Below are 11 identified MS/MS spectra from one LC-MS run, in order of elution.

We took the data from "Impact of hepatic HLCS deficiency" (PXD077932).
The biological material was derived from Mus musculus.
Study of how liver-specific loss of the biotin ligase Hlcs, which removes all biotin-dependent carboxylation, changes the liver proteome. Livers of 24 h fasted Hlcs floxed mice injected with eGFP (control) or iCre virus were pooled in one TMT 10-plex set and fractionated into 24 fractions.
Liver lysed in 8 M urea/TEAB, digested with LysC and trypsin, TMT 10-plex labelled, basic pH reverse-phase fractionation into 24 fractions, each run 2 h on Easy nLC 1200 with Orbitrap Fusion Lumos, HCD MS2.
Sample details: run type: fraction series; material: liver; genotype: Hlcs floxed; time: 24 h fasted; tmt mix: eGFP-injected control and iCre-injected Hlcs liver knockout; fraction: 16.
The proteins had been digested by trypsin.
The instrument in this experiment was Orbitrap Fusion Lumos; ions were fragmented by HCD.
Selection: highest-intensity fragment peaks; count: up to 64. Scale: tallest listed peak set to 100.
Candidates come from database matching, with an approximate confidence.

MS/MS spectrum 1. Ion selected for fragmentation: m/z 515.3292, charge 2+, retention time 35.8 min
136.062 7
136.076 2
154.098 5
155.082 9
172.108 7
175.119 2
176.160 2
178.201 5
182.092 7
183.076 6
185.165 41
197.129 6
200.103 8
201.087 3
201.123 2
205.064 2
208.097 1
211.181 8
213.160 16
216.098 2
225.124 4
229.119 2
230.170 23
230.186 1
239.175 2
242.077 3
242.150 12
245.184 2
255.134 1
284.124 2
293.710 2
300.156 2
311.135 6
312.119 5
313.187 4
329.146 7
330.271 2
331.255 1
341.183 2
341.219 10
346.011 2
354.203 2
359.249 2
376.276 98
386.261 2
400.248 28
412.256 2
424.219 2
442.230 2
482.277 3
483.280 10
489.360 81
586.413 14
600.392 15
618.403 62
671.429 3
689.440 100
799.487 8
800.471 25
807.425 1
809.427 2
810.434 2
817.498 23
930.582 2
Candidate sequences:
1. VLQAELK[+229.1629] (confidence 0.99)
Mass error: +0.5 ppm
Share of listed intensity explained: 82%
Backbone bonds with an ion: 6 of 6
Protein's organism: Mus musculus
Order not fixed by the main ion series: none
Fragment matches: 172.108 -> internal QA-CO, 183.076 -> internal AE-H2O, 185.165 -> a2, 200.103 -> internal QA, 201.087 -> internal AE, 213.160 -> b2, 230.170 -> whole tag, 242.150 -> internal LQ, 311.135 -> internal QAE-H2O, 313.187 -> internal LQA, 329.146 -> internal QAE, 341.219 -> b3, 359.249 -> y1-NH3, 376.276 -> y1, 400.248 -> y5-H2O²⁺, 412.256 -> b4, 442.230 -> internal LQAE, 489.360 -> y2, 600.392 -> y3-H2O, 618.403 -> y3, 671.429 -> y4-H2O, 689.440 -> y4, 799.487 -> y5-H2O, 800.471 -> y5-NH3, 817.498 -> y5, 930.582 -> y6

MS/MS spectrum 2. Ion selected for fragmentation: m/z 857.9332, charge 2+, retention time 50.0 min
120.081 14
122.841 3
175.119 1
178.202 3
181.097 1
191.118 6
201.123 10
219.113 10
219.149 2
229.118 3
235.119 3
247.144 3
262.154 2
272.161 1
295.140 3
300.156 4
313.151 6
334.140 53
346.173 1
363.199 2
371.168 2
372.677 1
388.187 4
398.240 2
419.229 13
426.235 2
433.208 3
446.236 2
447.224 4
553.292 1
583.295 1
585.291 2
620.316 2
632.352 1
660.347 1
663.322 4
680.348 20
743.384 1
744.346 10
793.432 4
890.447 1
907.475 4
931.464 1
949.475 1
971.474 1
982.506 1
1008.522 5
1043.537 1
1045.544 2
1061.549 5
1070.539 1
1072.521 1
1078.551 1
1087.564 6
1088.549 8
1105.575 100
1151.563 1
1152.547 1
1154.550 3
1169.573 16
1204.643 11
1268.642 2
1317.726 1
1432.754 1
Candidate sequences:
1. FADIVPTNLPHM[+15.9949]TSR (confidence 0.90)
Mass error: +0.6 ppm
Share of listed intensity explained: 79%
Backbone bonds with an ion: 10 of 14
Protein's organism: Mus musculus
Order not fixed by the main ion series: F1-A2, N8-L9, P10-M12
Fragment matches: 120.081 -> imm F, 175.119 -> y1, 191.118 -> a2, 219.113 -> b2, 262.154 -> y2, 295.140 -> internal PTN-H2O, 300.156 -> internal ADI, 313.151 -> internal PTN, 334.140 -> b3, 346.173 -> y3-NH3, 363.199 -> y3, 419.229 -> a4, 426.235 -> internal PTNL, 446.236 -> y4-CH4SO, 447.224 -> b4, 553.292 -> y10-CH4SO²⁺, 583.295 -> y5-CH4SO, 585.291 -> y10²⁺, 660.347 -> internal PTNLPH, 680.348 -> y6-CH4SO, 744.346 -> y6, 793.432 -> y7-CH4SO, 907.475 -> y8-CH4SO, 971.474 -> y8, 1008.522 -> y9-CH4SO, 1072.521 -> y9, 1105.575 -> y10-CH4SO, 1151.563 -> y10-H2O, 1152.547 -> y10-NH3, 1169.573 -> y10, 1204.643 -> y11-CH4SO, 1268.642 -> y11, 1317.726 -> y12-CH4SO, 1432.754 -> y13-CH4SO

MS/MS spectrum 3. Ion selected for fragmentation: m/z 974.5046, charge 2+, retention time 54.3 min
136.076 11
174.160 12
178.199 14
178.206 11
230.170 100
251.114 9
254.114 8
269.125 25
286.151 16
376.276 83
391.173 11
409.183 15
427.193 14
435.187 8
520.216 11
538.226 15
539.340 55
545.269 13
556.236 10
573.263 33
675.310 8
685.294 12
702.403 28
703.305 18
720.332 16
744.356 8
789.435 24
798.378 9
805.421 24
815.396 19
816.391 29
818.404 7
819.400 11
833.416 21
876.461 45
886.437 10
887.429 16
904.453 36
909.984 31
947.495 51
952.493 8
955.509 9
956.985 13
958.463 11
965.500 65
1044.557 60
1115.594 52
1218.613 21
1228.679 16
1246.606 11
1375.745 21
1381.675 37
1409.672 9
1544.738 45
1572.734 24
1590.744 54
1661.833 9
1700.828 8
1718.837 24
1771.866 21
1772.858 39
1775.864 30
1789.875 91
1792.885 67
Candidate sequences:
1. ERGTEFLAAPSSYYK[+229.1629] (confidence 0.98)
Mass error: +0.3 ppm
Share of listed intensity explained: 64%
Backbone bonds with an ion: 11 of 14
Protein's organism: Mus musculus
Order not fixed by the main ion series: G3-E5, A9-P10
Fragment matches: 136.076 -> imm Y, 230.170 -> whole tag, 269.125 -> b2-NH3, 286.151 -> b2, 376.276 -> y1, 427.193 -> b4-NH3, 435.187 -> internal GTEF, 539.340 -> y2, 545.269 -> a5, 556.236 -> b5-NH3, 573.263 -> b5, 702.403 -> y3, 703.305 -> b6-NH3, 720.332 -> b6, 789.435 -> y4, 805.421 -> a7, 816.391 -> b7-NH3, 833.416 -> b7, 876.461 -> y5, 886.437 -> b8-H2O, 887.429 -> b8-NH3, 904.453 -> b8, 909.984 -> y14²⁺, 955.509 -> y6-H2O, 958.463 -> b9-NH3, 965.500 -> parent-H2O²⁺, 1044.557 -> y7, 1115.594 -> y8, 1218.613 -> a12, 1228.679 -> y9, 1246.606 -> b12, 1375.745 -> y10, 1381.675 -> a13, 1409.672 -> b13, 1544.738 -> a14, 1572.734 -> b14

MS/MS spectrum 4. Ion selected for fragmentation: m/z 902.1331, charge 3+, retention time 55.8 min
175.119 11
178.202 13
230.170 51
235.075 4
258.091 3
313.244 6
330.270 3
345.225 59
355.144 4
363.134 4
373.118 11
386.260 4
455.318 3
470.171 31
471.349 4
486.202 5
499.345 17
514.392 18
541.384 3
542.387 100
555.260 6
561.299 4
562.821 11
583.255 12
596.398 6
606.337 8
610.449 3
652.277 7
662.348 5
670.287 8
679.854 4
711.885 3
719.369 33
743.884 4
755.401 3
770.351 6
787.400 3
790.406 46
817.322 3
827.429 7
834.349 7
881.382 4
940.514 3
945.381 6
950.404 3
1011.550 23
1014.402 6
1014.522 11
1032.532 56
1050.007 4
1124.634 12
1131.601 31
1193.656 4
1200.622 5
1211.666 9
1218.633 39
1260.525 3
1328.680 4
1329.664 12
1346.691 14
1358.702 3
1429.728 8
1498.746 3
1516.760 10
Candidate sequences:
1. ALK[+229.1629]PPC[+57.0215]DLSM[+15.9949]QSVEIAGTTDGIR (confidence 0.99)
Mass error: +0.0 ppm
Share of listed intensity explained: 84%
Backbone bonds with an ion: 14 of 22
Protein's organism: Mus musculus
Order not fixed by the main ion series: A1-K3, P4-D7, E14-I15, T19-D20, G21-I22
Fragment matches: 175.119 -> y1, 230.170 -> whole tag, 235.075 -> internal SM[+15.9949], 258.091 -> internal PC[+57.0215], 345.225 -> y3, 355.144 -> internal PPC[+57.0215], 363.134 -> internal SM[+15.9949]Q, 373.118 -> internal PC[+57.0215]D, 455.318 -> internal K[+229.1629]P, 470.171 -> internal PPC[+57.0215]D, 471.349 -> internal LK[+229.1629], 486.202 -> internal PC[+57.0215]DL, 514.392 -> a3, 542.387 -> b3, 561.299 -> y5, 562.821 -> b8²⁺, 583.255 -> internal PPC[+57.0215]DL, 606.337 -> b9²⁺, 662.348 -> y6, 670.287 -> internal PPC[+57.0215]DLS, 679.854 -> b10²⁺, 719.369 -> y7, 743.884 -> b11²⁺, 787.400 -> b12²⁺, 790.406 -> y8, 1011.550 -> b7, 1014.522 -> y10-H2O, 1032.532 -> y10, 1124.634 -> b8, 1131.601 -> y11, 1193.656 -> b9-H2O, 1200.622 -> y12-H2O, 1211.666 -> b9, 1218.633 -> y12, 1328.680 -> y13-H2O, 1329.664 -> y13-NH3, 1346.691 -> y13, 1358.702 -> b10, 1429.728 -> y14-CH4SO, 1516.760 -> y15-CH4SO

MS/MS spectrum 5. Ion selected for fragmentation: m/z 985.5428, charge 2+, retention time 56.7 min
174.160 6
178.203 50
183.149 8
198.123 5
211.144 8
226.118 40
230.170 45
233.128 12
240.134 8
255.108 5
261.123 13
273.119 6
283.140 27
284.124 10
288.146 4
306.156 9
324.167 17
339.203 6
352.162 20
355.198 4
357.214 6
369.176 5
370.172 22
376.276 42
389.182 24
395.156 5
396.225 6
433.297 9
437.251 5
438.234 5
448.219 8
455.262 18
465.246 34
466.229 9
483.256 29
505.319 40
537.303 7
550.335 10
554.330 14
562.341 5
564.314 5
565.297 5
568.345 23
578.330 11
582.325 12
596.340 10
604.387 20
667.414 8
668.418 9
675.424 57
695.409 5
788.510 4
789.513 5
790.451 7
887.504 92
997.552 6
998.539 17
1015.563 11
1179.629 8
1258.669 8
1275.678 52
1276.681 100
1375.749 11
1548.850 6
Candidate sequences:
1. LPQGSLVPYQPDAVEK[+229.1629] (confidence 0.99)
Mass error: -0.7 ppm
Share of listed intensity explained: 68%
Backbone bonds with an ion: 13 of 15
Protein's organism: Mus musculus
Order not fixed by the main ion series: L1-P2, P8-Y9
Fragment matches: 183.149 -> a2, 198.123 -> internal PQ-CO, 211.144 -> b2, 226.118 -> internal PQ, 230.170 -> whole tag, 233.128 -> internal PY-CO, 255.108 -> internal QGS-H2O, 261.123 -> internal PY, 273.119 -> internal QGS, 283.140 -> internal PQG, 284.124 -> internal PDA, 339.203 -> b3, 357.214 -> internal GSLV, 370.172 -> internal PQGS, 376.276 -> y1, 389.182 -> internal PYQ, 396.225 -> b4, 455.262 -> a5, 465.246 -> b5-H2O, 466.229 -> b5-NH3, 483.256 -> b5, 505.319 -> y2, 568.345 -> a6, 578.330 -> b6-H2O, 582.325 -> internal PQGSLV, 596.340 -> b6, 604.387 -> y3, 667.414 -> a7, 675.424 -> y4, 695.409 -> b7, 790.451 -> y5, 887.504 -> y6, 997.552 -> y7-H2O, 998.539 -> y7-NH3, 1015.563 -> y7, 1275.678 -> y9

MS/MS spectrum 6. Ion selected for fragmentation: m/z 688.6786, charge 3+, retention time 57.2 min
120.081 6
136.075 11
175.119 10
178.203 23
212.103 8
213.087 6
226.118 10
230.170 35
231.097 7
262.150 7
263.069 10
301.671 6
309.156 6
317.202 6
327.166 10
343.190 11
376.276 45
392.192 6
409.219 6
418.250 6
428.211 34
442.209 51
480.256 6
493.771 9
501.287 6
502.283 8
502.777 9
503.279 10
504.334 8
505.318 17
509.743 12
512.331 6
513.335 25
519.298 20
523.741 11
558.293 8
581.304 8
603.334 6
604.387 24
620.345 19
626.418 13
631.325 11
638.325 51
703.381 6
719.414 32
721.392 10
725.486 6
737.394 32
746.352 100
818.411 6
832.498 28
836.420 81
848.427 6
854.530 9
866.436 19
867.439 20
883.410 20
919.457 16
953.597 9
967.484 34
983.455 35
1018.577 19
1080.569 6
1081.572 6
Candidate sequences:
1. [+229.1629]-STTTTDM[+15.9949]ITEVGTAFSR isolated at M+1 (confidence 0.99)
Share of listed intensity explained: 43%
Backbone bonds with an ion: 16 of 16
Protein's organism: Mus musculus
Order not fixed by the main ion series: none
Fragment matches: 120.081 -> imm F, 175.119 -> y1, 230.170 -> whole tag, 262.150 -> y2, 317.202 -> b1, 392.192 -> y3-NH3, 409.219 -> y3, 418.250 -> b2, 480.256 -> y4, 501.287 -> b3-H2O, 519.298 -> b3, 581.304 -> y5, 620.345 -> b4, 638.325 -> y6, 703.381 -> b5-H2O, 721.392 -> b5, 737.394 -> y7, 818.411 -> b6-H2O, 836.420 -> b6, 848.427 -> y8-H2O, 866.436 -> y8, 867.439 -> y8 13C, 919.457 -> b7-CH4SO, 967.484 -> y9, 983.455 -> b7, 1080.569 -> y10, 1081.572 -> y10 13C

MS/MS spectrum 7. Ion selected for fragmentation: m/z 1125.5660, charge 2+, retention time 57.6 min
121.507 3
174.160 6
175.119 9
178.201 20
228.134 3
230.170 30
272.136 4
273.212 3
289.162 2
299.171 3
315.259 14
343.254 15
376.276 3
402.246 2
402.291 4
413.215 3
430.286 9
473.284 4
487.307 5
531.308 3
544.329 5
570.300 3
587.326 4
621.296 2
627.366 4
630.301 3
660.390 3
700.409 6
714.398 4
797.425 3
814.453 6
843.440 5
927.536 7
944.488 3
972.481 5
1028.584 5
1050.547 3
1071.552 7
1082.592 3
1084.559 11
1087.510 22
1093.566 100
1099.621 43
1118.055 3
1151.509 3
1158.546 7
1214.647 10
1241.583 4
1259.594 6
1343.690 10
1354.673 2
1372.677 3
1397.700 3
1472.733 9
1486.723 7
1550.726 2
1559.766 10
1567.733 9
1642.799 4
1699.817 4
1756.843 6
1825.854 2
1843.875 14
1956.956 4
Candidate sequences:
1. [+229.1629]-LSGGM[+15.9949]SEEDATLNLNAINR (confidence 0.99)
Mass error: +0.6 ppm
Share of listed intensity explained: 81%
Backbone bonds with an ion: 18 of 18
Protein's organism: Mus musculus
Order not fixed by the main ion series: none
Fragment matches: 175.119 -> y1, 230.170 -> whole tag, 272.136 -> y2-NH3, 289.162 -> y2, 299.171 -> internal LNA, 315.259 -> a1, 343.254 -> b1, 402.246 -> y3, 402.291 -> a2, 413.215 -> internal NLNA, 430.286 -> b2, 473.284 -> y4, 487.307 -> b3, 544.329 -> b4, 570.300 -> y5-NH3, 587.326 -> y5, 627.366 -> b5-CH4SO, 700.409 -> y6, 714.398 -> b6-CH4SO, 797.425 -> y7-NH3, 814.453 -> y7, 843.440 -> b7-CH4SO, 927.536 -> y8, 972.481 -> b8-CH4SO, 1028.584 -> y9, 1082.592 -> y10-NH3, 1087.510 -> b9-CH4SO, 1093.566 -> parent-CH4SO²⁺, 1099.621 -> y10, 1151.509 -> b9, 1158.546 -> b10-CH4SO, 1214.647 -> y11, 1259.594 -> b11-CH4SO, 1343.690 -> y12, 1372.677 -> b12-CH4SO, 1472.733 -> y13, 1486.723 -> b13-CH4SO, 1550.726 -> b13, 1559.766 -> y14, 1642.799 -> y15-CH4SO, 1699.817 -> y16-CH4SO, 1756.843 -> y17-CH4SO, 1843.875 -> y18-CH4SO

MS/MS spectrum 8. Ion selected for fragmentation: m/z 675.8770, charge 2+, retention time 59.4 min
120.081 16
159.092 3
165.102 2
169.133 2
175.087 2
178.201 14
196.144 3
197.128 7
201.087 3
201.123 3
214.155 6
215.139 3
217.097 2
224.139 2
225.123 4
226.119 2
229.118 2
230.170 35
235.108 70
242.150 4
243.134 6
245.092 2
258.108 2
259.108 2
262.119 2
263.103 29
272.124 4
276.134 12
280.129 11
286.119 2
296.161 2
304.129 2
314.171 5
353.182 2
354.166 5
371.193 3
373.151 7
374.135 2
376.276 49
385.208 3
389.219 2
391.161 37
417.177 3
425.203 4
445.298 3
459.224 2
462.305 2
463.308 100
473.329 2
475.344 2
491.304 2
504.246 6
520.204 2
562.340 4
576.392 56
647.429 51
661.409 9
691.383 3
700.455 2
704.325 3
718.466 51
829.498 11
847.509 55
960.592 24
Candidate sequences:
1. DFQIEAAISK[+229.1629] (confidence 0.99)
Mass error: +0.1 ppm
Share of listed intensity explained: 87%
Backbone bonds with an ion: 8 of 9
Protein's organism: Mus musculus
Order not fixed by the main ion series: D1-F2
Fragment matches: 120.081 -> imm F, 201.087 -> internal EA, 201.123 -> internal IS, 214.155 -> internal QI-CO, 215.139 -> internal IE-CO, 225.123 -> internal IE-H2O, 230.170 -> whole tag, 235.108 -> a2, 242.150 -> internal QI, 243.134 -> internal IE, 245.092 -> b2-H2O, 263.103 -> b2, 272.124 -> internal EAA, 276.134 -> internal FQ, 296.161 -> internal IEA-H2O, 314.171 -> internal IEA, 353.182 -> internal QIE-H2O, 371.193 -> internal QIE, 373.151 -> b3-H2O, 374.135 -> b3-NH3, 376.276 -> y1, 385.208 -> internal IEAA, 389.219 -> internal FQI, 391.161 -> b3, 445.298 -> y2-H2O, 463.308 -> y2, 504.246 -> b4, 576.392 -> y3, 647.429 -> y4, 700.455 -> y5-H2O, 704.325 -> b6, 718.466 -> y5, 829.498 -> y6-H2O, 847.509 -> y6, 960.592 -> y7

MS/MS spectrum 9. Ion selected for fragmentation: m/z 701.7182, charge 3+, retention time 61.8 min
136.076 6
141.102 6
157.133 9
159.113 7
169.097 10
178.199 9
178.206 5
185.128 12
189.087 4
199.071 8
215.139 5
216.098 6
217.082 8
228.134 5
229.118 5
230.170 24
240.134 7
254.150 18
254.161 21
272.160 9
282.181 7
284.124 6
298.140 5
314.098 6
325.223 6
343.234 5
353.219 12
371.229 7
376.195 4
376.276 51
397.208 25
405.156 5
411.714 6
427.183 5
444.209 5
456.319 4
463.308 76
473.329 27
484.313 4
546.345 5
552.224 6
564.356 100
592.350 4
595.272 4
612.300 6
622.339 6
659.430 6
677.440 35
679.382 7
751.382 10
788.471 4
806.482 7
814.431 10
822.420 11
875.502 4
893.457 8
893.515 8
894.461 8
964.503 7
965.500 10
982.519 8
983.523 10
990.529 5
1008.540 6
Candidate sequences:
1. LASVLNTDPALDSELTSK[+229.1629] (confidence 0.99)
Mass error: +0.9 ppm
Share of listed intensity explained: 75%
Backbone bonds with an ion: 13 of 17
Order not fixed by the main ion series: L1-A2, N6-D8, P9-A10
Fragment matches: 141.102 -> internal PA-CO, 157.133 -> a2, 169.097 -> internal PA, 185.128 -> b2, 189.087 -> internal TS, 199.071 -> internal TD-H2O, 215.139 -> internal LT, 216.098 -> internal NT, 217.082 -> internal TD, 228.134 -> internal LN, 229.118 -> internal LD, 230.170 -> whole tag, 254.150 -> b3-H2O, 272.160 -> b3, 282.181 -> internal PAL, 284.124 -> internal DPA, 343.234 -> a4, 353.219 -> b4-H2O, 371.229 -> b4, 376.276 -> y1, 397.208 -> internal DPAL, 444.209 -> internal LNTD, 456.319 -> a5, 463.308 -> y2, 484.313 -> b5, 546.345 -> y3-H2O, 564.356 -> y3, 659.430 -> y4-H2O, 677.440 -> y4, 788.471 -> y5-H2O, 806.482 -> y5, 814.431 -> b8, 875.502 -> y6-H2O, 893.515 -> y6, 894.461 -> b9-NH3, 964.503 -> b10-H2O, 965.500 -> b10-NH3, 982.519 -> b10, 990.529 -> y7-H2O, 1008.540 -> y7

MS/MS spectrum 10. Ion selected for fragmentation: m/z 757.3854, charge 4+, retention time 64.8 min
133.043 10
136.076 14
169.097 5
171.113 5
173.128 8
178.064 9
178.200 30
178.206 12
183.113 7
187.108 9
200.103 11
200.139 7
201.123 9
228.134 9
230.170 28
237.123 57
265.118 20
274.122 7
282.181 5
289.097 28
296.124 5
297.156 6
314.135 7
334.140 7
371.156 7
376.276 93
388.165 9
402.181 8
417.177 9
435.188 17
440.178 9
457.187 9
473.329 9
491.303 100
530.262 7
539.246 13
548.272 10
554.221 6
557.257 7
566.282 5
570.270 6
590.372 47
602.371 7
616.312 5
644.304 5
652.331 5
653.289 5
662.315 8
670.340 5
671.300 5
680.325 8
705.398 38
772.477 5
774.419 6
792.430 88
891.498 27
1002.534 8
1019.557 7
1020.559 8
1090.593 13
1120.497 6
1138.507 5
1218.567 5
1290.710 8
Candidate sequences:
1. TYSTINPTDGSVIC[+57.0215]QVSLAQVSDVDK[+229.1629] (confidence 0.90)
Mass error: +0.3 ppm
Share of listed intensity explained: 81%
Backbone bonds with an ion: 12 of 25
Protein's organism: Mus musculus
Order not fixed by the main ion series: T1-Y2, S3-I5, P7-V16, S17-L18
Fragment matches: 133.043 -> imm C(cam), 136.076 -> imm Y, 169.097 -> internal SV-H2O, 173.128 -> internal SL-CO, 183.113 -> internal SL-H2O, 187.108 -> internal SV, 200.103 -> internal AQ, 200.139 -> internal IN-CO, 201.123 -> internal SL, 228.134 -> internal IN, 230.170 -> whole tag, 237.123 -> a2, 265.118 -> b2, 274.122 -> internal IC[+57.0215], 289.097 -> internal C[+57.0215]Q, 296.124 -> internal PTD-H2O, 314.135 -> internal PTD, 334.140 -> b3-H2O, 371.156 -> internal PTDG, 376.276 -> y1, 388.165 -> internal C[+57.0215]QV, 402.181 -> internal IC[+57.0215]Q, 435.188 -> b4-H2O, 491.303 -> y2, 548.272 -> b5-H2O, 557.257 -> internal PTDGSV, 566.282 -> b5, 590.372 -> y3, 652.331 -> a6, 662.315 -> b6-H2O, 680.325 -> b6, 705.398 -> y4, 774.419 -> y5-H2O, 792.430 -> y5, 891.498 -> y6, 1002.534 -> y7-NH3, 1019.557 -> y7, 1020.559 -> y7 13C, 1090.593 -> y8, 1218.567 -> b12-H2O, 1290.710 -> y10

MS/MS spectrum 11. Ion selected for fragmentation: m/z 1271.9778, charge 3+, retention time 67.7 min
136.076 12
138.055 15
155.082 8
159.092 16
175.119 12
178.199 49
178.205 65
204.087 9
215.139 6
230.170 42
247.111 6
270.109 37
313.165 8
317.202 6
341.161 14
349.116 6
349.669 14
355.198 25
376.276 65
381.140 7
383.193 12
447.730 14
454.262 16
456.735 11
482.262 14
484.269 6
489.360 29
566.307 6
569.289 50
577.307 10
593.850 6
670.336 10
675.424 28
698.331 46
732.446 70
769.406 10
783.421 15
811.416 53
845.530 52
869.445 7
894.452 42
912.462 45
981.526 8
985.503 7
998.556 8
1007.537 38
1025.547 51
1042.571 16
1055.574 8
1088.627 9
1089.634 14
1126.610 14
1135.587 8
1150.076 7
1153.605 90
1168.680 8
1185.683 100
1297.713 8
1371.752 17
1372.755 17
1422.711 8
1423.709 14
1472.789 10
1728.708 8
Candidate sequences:
1. [+229.1629]-SHDEITIQPGDIVM[+15.9949]VDESQTGEPGWLGGELK[+229.1629] isolated at M+2 (confidence 0.90)
2. [+229.1629]-SHDEITIQP[+15.9949]GDIVMVDESQTGEPGWLGGELK[+229.1629] isolated at M+2 (confidence 0.05)
Share of listed intensity explained: 77%
Backbone bonds with an ion: 18 of 30
Protein's organism: Mus musculus
Order not fixed by the main ion series: P9-D11, I12-Q19, G21-E22, G24-W25, G28-E29
Fragment matches (first sequence): 155.082 -> internal PG, 159.092 -> imm W, 215.139 -> internal IT, 230.170 -> whole tag, 247.111 -> internal VM[+15.9949], 270.109 -> internal PGD, 317.202 -> b1, 341.161 -> internal PGW, 349.669 -> b4²⁺, 376.276 -> y1, 383.193 -> internal PGDI, 447.730 -> b6-H2O²⁺, 454.262 -> b2, 456.735 -> b6²⁺, 482.262 -> internal PGDIV, 489.360 -> y2, 569.289 -> b3, 577.307 -> b8²⁺, 670.336 -> a4, 675.424 -> y4, 698.331 -> b4, 732.446 -> y5, 783.421 -> a5, 811.416 -> b5, 845.530 -> y6, 894.452 -> b6-H2O, 912.462 -> b6, 1007.537 -> b7-H2O, 1025.547 -> b7, 1088.627 -> y8, 1089.634 -> y8 13C, 1135.587 -> b8-H2O, 1153.605 -> b8, 1185.683 -> y9, 1371.752 -> y11, 1372.755 -> y11 13C, 1422.711 -> b11, 1423.709 -> b11 13C, 1472.789 -> y12